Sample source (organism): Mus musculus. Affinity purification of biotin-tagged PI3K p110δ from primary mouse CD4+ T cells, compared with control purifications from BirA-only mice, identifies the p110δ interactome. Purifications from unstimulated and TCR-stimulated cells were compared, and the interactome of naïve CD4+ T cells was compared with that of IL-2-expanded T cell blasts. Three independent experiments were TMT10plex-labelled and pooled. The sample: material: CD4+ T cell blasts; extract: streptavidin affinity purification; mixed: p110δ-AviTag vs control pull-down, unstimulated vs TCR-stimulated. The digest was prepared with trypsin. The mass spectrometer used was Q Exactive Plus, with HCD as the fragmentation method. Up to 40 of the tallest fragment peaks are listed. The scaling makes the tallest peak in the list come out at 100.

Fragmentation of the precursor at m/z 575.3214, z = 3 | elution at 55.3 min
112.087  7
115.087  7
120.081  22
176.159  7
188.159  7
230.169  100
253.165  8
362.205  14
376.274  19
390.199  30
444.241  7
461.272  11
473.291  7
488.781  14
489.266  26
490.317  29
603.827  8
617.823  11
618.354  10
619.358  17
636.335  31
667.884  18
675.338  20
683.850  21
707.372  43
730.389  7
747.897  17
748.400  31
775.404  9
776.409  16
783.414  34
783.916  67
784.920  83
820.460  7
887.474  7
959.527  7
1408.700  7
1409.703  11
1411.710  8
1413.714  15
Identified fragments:
376.274  y1 +K(tmt)
490.317  y2 +N
619.358  y3 +E
748.400  y4 +E
618.354  y8^2
667.884  y9^2 +V
390.199  b1 +(tmt)-C(cam)
489.266  b2 +V
636.335  b3 +F
707.372  b4 +A
820.460  b5 +L
488.781  b6^2 +R
617.823  b8^2 +EE
473.291  y2-17
730.389  y4-18
887.474  y5-17
444.241  y5-17^2
959.527  b6-17
362.205  a1
461.272  a2
112.087  immonium R-17
120.081  immonium F
230.169  intact tag
Interpretation: (tmt)-C(cam)VFALREENK(tmt) - 99%
Formula: C70[13C]8H128N18[15N]2O21S; Matched intensity: 58%; Bond coverage: 9 of 9; Taxon: Mus musculus; Observed mass: 1722.942 Da; Order taken from the database: none